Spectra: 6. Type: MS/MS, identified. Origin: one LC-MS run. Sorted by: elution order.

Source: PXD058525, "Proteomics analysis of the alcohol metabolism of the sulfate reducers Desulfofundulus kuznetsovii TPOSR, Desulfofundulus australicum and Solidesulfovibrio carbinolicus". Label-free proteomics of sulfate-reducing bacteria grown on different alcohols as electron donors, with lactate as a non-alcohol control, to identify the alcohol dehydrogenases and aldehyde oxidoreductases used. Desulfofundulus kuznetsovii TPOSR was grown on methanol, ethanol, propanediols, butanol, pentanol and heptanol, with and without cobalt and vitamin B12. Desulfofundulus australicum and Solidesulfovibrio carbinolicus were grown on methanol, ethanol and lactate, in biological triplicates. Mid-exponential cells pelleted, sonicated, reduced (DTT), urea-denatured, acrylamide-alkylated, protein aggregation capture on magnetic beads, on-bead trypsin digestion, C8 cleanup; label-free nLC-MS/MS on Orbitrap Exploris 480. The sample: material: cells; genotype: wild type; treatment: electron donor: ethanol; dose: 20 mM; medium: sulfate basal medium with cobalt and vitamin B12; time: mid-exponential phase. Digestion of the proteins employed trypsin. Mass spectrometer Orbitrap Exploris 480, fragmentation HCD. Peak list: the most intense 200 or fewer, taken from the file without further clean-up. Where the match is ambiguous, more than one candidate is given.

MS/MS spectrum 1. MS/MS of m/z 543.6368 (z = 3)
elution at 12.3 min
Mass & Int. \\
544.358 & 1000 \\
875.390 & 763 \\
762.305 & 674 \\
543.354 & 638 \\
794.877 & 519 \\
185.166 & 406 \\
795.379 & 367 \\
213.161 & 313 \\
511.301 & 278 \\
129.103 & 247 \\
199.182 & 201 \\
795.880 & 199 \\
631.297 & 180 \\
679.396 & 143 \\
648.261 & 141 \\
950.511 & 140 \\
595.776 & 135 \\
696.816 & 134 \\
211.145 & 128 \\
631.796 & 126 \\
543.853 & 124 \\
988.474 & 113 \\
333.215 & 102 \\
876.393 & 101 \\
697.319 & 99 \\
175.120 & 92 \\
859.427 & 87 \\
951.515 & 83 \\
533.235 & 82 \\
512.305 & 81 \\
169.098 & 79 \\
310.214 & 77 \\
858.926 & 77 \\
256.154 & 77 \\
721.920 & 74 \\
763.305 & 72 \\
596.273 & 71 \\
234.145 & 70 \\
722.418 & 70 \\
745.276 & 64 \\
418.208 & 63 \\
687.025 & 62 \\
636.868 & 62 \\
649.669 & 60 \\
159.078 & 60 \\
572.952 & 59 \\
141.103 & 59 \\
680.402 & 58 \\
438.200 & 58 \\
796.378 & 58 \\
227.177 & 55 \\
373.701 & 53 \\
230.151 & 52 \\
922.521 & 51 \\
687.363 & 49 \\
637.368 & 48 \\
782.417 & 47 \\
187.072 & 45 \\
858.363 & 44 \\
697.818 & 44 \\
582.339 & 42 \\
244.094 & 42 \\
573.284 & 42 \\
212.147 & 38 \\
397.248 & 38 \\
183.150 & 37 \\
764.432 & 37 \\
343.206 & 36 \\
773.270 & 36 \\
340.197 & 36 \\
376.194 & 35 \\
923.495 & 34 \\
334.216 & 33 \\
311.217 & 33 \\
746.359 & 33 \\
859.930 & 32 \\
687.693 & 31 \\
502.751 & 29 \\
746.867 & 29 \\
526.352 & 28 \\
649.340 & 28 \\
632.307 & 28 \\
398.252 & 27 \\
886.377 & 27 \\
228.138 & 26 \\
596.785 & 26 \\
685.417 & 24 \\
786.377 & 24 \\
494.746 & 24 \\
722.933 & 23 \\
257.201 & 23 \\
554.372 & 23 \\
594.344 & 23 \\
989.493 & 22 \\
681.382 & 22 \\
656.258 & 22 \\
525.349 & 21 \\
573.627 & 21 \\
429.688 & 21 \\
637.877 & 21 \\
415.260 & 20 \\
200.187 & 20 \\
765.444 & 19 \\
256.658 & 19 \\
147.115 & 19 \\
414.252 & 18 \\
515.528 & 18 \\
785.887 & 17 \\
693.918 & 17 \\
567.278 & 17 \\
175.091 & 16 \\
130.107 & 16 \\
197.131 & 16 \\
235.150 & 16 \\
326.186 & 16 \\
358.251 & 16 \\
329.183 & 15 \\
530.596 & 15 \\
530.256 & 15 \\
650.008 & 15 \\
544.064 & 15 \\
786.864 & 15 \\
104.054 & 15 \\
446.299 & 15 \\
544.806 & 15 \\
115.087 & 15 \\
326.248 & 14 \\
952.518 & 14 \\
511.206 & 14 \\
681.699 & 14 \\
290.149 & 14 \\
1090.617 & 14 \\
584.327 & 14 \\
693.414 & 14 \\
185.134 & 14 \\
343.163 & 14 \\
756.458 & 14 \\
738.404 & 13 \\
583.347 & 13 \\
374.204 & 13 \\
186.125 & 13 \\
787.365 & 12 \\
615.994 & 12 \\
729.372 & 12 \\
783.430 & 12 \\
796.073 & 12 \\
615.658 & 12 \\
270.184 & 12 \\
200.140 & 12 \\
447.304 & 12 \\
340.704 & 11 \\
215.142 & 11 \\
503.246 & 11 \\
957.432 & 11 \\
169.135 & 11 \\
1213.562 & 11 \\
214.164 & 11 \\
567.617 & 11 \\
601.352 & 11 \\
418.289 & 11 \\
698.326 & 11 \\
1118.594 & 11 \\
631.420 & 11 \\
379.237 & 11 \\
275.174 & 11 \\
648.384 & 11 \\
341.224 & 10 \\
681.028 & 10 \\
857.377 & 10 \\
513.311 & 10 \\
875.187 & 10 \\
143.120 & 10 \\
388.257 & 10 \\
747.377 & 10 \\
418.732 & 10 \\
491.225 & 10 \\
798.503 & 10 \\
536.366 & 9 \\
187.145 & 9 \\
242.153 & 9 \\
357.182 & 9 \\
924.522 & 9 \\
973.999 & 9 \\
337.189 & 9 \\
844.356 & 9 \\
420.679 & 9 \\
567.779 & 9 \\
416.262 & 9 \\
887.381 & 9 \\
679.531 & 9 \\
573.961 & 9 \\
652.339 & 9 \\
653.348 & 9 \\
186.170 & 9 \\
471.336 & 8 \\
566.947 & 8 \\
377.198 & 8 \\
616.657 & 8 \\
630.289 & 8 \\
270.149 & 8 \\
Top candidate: DAGIARPTPAPAPAPAR (confidence 99%)
Interpreted peaks:
mz,ion
511.301,y(5)
679.396,y(7)
950.511,b(10)
175.120,y(1)
951.515,b(10)+i
512.305,y(5)+i
256.154,y(5)(2+)
721.920,y(15)(2+)
722.418,y(15)(2+)+i
636.868,y(13)(2+)
159.078,a(2)
680.402,y(7)+i
922.521,a(10)
637.368,y(13)(2+)+i
782.417,b(8)
187.072,b(2)
582.339,y(6)
244.094,b(3)
343.206,y(3)
340.197,y(7)(2+)
681.382,b(7)
256.658,y(5)(2+)+i
414.252,y(4)
693.918,y(14)(2+)+i
326.186,y(3)-NH3
329.183,a(4)
952.518,b(10)+2i
584.327,b(6)
693.414,y(14)(2+)
583.347,y(6)+i
601.352,y(12)(2+)
1118.594,b(12)
513.311,y(5)+2i
357.182,b(4)

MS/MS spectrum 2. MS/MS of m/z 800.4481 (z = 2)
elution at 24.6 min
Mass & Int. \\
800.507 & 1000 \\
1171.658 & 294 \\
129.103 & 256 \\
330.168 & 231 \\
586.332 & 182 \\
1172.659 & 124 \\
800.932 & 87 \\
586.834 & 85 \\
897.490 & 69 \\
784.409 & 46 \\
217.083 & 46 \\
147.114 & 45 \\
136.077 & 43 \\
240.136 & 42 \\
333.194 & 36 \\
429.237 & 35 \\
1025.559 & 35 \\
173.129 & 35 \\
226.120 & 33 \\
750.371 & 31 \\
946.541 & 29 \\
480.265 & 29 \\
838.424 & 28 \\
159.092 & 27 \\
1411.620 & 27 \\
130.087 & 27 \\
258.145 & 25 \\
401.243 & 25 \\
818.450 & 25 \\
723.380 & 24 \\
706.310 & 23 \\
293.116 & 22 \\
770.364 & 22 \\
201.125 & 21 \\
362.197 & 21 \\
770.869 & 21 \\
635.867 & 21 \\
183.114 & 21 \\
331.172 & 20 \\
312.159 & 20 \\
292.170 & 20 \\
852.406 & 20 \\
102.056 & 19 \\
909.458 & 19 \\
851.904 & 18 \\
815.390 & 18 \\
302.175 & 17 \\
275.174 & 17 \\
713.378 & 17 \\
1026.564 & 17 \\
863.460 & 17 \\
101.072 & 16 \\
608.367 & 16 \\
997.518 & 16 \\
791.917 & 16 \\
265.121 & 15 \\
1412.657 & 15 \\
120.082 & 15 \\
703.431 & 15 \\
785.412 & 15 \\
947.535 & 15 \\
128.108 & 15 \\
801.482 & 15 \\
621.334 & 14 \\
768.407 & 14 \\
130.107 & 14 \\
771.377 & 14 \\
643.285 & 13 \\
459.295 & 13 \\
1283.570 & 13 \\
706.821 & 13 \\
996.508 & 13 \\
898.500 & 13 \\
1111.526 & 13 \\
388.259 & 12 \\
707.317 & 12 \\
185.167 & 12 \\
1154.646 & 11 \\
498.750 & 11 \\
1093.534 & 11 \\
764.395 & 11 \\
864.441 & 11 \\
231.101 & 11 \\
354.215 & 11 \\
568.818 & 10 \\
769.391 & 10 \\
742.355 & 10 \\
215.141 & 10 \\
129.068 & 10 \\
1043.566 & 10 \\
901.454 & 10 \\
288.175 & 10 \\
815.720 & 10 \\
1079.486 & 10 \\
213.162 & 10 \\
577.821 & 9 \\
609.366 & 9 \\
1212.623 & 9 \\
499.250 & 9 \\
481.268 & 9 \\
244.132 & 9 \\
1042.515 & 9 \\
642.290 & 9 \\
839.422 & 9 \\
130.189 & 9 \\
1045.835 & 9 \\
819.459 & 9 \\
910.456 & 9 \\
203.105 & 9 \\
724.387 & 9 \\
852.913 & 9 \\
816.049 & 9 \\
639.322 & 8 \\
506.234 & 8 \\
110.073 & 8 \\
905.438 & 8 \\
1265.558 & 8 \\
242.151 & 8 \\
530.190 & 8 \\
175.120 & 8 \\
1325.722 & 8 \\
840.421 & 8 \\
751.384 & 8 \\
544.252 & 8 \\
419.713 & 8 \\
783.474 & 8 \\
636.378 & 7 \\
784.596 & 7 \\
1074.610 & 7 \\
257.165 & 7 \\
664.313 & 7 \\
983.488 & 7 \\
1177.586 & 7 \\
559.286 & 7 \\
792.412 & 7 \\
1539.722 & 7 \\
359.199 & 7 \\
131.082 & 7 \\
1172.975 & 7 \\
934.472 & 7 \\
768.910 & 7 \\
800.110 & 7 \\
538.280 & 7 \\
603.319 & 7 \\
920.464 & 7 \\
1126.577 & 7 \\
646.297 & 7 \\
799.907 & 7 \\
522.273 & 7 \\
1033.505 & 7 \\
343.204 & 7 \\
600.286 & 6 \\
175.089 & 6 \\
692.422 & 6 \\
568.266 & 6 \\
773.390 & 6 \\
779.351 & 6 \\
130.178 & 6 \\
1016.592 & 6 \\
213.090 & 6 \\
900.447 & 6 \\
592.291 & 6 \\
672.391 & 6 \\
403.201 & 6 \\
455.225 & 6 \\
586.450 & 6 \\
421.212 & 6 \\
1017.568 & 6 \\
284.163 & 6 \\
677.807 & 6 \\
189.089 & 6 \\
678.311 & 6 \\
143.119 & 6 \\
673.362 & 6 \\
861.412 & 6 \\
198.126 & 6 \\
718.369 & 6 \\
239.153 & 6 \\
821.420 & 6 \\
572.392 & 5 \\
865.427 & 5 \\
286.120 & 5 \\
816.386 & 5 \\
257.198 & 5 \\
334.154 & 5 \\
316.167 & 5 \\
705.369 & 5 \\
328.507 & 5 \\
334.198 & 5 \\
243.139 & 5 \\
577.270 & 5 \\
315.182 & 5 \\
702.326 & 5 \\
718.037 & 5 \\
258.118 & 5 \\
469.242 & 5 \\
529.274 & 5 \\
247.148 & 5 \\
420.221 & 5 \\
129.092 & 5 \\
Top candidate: TDLVPQKDMLALQK (confidence 99%)
Interpreted peaks:
mz,ion
1171.658,y(10)
129.103,y(1)-H2O
330.168,b(3)
586.332,y(10)(2+)
1172.659,y(10)+i
586.834,y(10)(2+)+i
217.083,b(2)
147.114,y(1)
429.237,b(4)
226.120,int PQ
946.541,y(8)
130.087,y(1)-NH3
258.145,y(2)-NH3
401.243,a(4)
818.450,y(7)
635.867,y(11)(2+)
331.172,b(3)+i
312.159,b(3)-H2O
302.175,a(3)
275.174,y(2)
101.072,Imm-Q
130.107,y(1)-H2O+i
459.295,y(4)
388.259,y(3)
185.167,int LV-CO
354.215,int PQK
213.162,int LV
577.821,y(10)-NH3(2+)
244.132,int KD
819.459,y(7)+i
242.151,int LQ
1325.722,b(12)
1074.610,y(9)
600.286,int PQKDM
189.089,a(2)
198.126,int PQ-CO
469.242,int PQKD

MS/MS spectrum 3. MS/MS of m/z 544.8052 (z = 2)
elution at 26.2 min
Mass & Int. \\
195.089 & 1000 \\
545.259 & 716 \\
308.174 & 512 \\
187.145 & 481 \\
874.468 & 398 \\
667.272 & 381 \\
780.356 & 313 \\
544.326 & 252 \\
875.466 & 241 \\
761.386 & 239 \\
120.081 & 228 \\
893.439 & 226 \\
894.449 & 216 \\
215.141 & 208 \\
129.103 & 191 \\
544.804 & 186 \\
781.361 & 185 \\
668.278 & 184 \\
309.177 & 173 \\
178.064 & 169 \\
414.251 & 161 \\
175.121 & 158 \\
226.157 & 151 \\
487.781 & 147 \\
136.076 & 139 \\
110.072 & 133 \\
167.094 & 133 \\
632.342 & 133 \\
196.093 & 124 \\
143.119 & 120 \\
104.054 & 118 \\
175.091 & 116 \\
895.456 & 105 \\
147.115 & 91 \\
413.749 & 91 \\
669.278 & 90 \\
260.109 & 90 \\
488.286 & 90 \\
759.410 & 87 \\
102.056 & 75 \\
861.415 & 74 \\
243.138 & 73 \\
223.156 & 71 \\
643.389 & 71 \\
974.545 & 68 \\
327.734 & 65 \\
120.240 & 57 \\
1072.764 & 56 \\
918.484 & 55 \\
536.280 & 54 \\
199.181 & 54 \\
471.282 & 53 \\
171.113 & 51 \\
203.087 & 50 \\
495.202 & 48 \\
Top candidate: TILETIENR (confidence 98%)
Interpreted peaks:
mz,ion
187.145,a(2)
874.468,y(7)
875.466,y(7)+i
761.386,y(6)
215.141,b(2)
544.804,parent(2+)
175.121,y(1)
632.342,y(5)
102.056,Imm-E

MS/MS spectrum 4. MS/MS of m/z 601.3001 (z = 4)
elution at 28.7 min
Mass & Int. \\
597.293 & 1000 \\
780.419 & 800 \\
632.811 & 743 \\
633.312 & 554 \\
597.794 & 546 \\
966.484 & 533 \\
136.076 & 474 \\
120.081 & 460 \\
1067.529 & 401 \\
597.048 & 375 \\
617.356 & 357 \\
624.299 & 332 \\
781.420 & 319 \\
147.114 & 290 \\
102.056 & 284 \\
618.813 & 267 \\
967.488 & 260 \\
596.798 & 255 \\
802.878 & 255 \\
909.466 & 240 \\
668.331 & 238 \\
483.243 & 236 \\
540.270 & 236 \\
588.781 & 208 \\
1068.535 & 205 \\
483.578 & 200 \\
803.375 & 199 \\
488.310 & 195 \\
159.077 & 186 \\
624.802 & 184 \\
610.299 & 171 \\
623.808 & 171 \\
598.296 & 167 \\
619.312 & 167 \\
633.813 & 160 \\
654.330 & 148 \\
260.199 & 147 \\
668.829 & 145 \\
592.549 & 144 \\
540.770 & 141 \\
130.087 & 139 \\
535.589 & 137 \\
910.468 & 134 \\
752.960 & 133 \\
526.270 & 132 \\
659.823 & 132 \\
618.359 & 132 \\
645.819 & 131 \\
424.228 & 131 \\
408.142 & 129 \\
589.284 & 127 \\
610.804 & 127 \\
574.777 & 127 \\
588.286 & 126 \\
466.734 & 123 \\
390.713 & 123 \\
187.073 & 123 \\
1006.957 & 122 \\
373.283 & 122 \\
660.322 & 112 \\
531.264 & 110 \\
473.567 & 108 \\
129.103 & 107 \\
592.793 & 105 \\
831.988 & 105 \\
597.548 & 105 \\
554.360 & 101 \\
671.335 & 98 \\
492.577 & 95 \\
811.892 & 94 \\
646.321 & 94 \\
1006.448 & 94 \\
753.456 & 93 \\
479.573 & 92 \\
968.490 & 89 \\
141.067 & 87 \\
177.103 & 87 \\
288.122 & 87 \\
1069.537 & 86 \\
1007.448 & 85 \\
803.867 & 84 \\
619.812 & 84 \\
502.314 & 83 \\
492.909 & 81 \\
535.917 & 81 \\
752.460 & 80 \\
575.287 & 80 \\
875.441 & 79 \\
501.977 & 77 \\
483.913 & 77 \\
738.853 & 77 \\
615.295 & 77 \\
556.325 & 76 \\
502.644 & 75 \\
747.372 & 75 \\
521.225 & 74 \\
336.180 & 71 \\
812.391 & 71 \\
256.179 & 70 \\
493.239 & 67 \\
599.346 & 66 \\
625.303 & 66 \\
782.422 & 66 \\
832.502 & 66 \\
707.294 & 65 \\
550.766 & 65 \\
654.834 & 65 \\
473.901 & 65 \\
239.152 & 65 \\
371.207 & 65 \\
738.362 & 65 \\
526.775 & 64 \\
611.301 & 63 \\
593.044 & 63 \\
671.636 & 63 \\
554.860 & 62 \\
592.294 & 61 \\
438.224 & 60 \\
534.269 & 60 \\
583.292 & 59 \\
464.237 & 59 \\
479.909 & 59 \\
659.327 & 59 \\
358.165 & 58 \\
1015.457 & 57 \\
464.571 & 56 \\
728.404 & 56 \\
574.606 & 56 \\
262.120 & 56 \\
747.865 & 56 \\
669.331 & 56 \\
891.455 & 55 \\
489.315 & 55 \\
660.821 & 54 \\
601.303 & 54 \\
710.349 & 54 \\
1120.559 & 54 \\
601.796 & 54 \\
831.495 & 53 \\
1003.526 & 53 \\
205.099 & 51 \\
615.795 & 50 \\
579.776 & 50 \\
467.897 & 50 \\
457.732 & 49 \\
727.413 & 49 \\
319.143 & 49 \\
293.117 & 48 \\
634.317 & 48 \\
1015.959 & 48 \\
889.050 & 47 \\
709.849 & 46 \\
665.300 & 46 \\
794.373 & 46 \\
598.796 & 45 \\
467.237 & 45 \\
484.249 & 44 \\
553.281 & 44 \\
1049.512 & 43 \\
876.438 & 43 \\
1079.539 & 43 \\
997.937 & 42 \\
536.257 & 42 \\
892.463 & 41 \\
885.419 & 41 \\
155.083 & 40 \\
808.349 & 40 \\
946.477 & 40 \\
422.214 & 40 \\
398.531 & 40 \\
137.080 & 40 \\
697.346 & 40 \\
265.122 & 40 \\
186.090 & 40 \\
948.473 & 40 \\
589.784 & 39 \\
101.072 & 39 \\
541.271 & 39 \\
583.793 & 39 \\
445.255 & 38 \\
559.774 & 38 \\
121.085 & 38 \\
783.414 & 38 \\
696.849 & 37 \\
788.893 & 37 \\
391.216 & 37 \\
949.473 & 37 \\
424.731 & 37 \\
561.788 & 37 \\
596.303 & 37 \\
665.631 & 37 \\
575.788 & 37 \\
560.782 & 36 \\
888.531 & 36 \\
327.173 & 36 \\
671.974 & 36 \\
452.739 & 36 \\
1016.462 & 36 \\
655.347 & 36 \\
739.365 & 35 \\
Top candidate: VRDGKDGFGFNAATGEYEDLIK (confidence 99%)
Interpreted peaks:
mz,ion
597.293,b(11)(2+)
780.419,y(6)
632.811,b(12)(2+)
633.312,b(12)(2+)+i
597.794,b(11)(2+)+i
966.484,y(8)
136.076,Imm-Y
120.081,Imm-F
1067.529,y(9)
597.048,parent-NH3(4+)
617.356,y(5)
624.299,b(12)-NH3(2+)
781.420,y(6)+i
147.114,y(1)
102.056,Imm-E
967.488,y(8)+i
596.798,parent-H2O(4+)
802.878,b(16)-H2O(2+)
909.466,y(7)
668.331,b(13)(2+)
540.270,b(10)(2+)
588.781,b(11)-NH3(2+)
1068.535,y(9)+i
803.375,b(16)-H2O(2+)+i
488.310,y(4)
159.077,int TG
624.802,b(12)-NH3(2+)+i
623.808,b(12)-H2O(2+)
598.296,b(11)(2+)+2i
633.813,b(12)(2+)+2i
654.330,b(6)-NH3
260.199,y(2)
668.829,b(13)(2+)+i
540.770,b(10)(2+)+i
130.087,y(1)-NH3
910.468,y(7)+i
659.823,b(13)-NH3(2+)
618.359,y(5)+i
408.142,int YED
589.284,b(11)-NH3(2+)+i
588.286,b(11)-H2O(2+)
466.734,b(9)(2+)
390.713,y(6)(2+)
187.073,int GE
1006.957,b(19)-H2O(2+)+i
373.283,y(3)
660.322,b(13)-NH3(2+)+i
531.264,b(10)-H2O(2+)
129.103,y(1)-H2O
811.892,b(16)(2+)
1006.448,b(19)-H2O(2+)
479.573,b(14)(3+)
968.490,y(8)+2i
141.067,int TG-H2O
177.103,b(3)-H2O(2+)
288.122,int TGE
1069.537,y(9)+2i
875.441,b(8)
738.853,b(15)-NH3(2+)
556.325,b(5)
747.372,b(15)(2+)
521.225,int YEDL
336.180,b(6)(2+)
812.391,b(16)(2+)+i
256.179,b(2)
599.346,y(5)-H2O
625.303,b(12)-NH3(2+)+2i
782.422,y(6)+2i
239.152,b(2)-NH3
371.207,b(3)
738.362,b(15)-H2O(2+)
438.224,b(8)(2+)
534.269,y(9)(2+)
479.909,b(14)(3+)+i
659.327,b(13)-H2O(2+)
358.165,int EDL
1015.457,b(19)(2+)
262.120,int FN
669.331,b(13)(2+)+2i
891.455,y(7)-H2O
489.315,y(4)+i
660.821,b(13)-NH3(2+)+2i
601.303,parent(4+)
710.349,b(14)-H2O(2+)+i
1120.559,y(10)-H2O
205.099,int GF
457.732,b(9)-H2O(2+)
319.143,int GFN
293.117,int EY
634.317,b(12)(2+)+3i
1015.959,b(19)(2+)+i
709.849,b(14)-H2O(2+)
598.796,b(11)(2+)+3i
467.237,b(9)(2+)+i
1049.512,y(9)-H2O
876.438,b(8)+i
1079.539,b(10)
892.463,y(7)-H2O+i
422.214,b(12)(3+)
398.531,b(11)(3+)
137.080,Imm-Y+i
265.122,int EY-CO
186.090,int NA
948.473,y(8)-H2O
589.784,b(11)-NH3(2+)+2i
541.271,b(10)(2+)+2i
121.085,Imm-F+i
391.216,y(6)(2+)+i
949.473,y(8)-H2O+i
596.303,y(11)-H2O(2+)
327.173,b(6)-H2O(2+)
1016.462,b(19)(2+)+2i

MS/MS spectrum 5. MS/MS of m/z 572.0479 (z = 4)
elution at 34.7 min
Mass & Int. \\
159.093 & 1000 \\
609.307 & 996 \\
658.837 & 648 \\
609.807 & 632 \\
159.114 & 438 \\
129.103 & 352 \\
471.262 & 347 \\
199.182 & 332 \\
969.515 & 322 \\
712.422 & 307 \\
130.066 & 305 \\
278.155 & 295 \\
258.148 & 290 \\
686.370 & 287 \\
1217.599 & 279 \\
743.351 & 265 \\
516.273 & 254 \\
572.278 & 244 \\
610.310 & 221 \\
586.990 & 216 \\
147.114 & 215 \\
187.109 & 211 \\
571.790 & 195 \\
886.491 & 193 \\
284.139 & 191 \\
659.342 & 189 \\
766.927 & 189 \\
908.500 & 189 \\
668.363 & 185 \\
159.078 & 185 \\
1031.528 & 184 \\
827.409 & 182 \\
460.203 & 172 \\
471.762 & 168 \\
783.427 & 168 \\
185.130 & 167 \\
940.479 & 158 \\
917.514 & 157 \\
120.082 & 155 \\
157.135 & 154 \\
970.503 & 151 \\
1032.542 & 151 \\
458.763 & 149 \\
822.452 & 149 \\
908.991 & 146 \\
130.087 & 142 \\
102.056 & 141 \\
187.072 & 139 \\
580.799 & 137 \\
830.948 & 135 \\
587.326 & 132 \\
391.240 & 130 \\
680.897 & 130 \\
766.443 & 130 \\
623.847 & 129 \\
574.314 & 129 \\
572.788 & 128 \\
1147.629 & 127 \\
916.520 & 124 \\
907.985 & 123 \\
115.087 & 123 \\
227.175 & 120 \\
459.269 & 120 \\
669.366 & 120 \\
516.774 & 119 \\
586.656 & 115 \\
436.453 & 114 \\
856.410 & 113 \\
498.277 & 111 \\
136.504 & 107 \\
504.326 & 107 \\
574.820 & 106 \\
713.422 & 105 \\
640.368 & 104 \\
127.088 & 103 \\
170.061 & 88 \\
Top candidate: IIKESDPWVGEDGFAHLLMK (confidence 99%)
Interpreted peaks:
mz,ion
159.093,Imm-W
609.307,y(11)(2+)
658.837,y(12)(2+)
609.807,y(11)(2+)+i
129.103,y(1)-H2O
199.182,a(2)
969.515,b(8)
712.422,y(6)
278.155,y(2)
258.148,int KE
686.370,b(6)
1217.599,y(11)
743.351,y(13)-NH3(2+)
516.273,y(9)(2+)
610.310,y(11)(2+)+2i
147.114,y(1)
284.139,int PW
659.342,y(12)(2+)+i
668.363,b(6)-H2O
159.078,int GE-CO
1031.528,y(9)
460.203,int KESD
783.427,b(7)
120.082,Imm-F
458.763,y(8)(2+)
130.087,y(1)-NH3
102.056,Imm-E
187.072,int GE
580.799,y(10)(2+)
391.240,y(3)
916.520,y(8)
227.175,b(2)
459.269,y(8)(2+)+i
669.366,b(6)-H2O+i
516.774,y(9)(2+)+i
504.326,y(4)
713.422,y(6)+i

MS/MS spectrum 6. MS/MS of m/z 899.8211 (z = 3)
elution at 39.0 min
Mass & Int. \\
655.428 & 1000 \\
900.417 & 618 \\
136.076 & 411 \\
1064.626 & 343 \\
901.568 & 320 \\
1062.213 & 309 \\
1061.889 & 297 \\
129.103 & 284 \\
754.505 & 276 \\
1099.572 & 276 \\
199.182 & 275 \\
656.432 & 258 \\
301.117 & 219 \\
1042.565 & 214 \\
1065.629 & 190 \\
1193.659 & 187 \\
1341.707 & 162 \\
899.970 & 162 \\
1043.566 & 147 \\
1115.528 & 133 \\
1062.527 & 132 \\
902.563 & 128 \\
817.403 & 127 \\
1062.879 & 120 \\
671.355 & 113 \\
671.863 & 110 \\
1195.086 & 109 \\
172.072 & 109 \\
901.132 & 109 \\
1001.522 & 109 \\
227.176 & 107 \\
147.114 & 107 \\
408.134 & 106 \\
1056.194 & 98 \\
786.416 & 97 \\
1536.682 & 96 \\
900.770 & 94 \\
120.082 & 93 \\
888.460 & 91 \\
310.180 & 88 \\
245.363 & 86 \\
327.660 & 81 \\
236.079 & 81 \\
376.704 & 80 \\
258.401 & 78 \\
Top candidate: LIADFKPDAAIADYEYFVPIAAKR (confidence 90%)
Interpreted peaks:
mz,ion
655.428,y(6)
136.076,Imm-Y
1064.626,y(9)
901.568,y(8)
754.505,y(7)
199.182,a(2)
656.432,y(6)+i
1042.565,b(10)
1065.629,y(9)+i
1193.659,y(10)
1341.707,b(13)
1043.566,b(10)+i
817.403,b(15)(2+)
671.355,b(13)(2+)
227.176,b(2)
120.082,Imm-F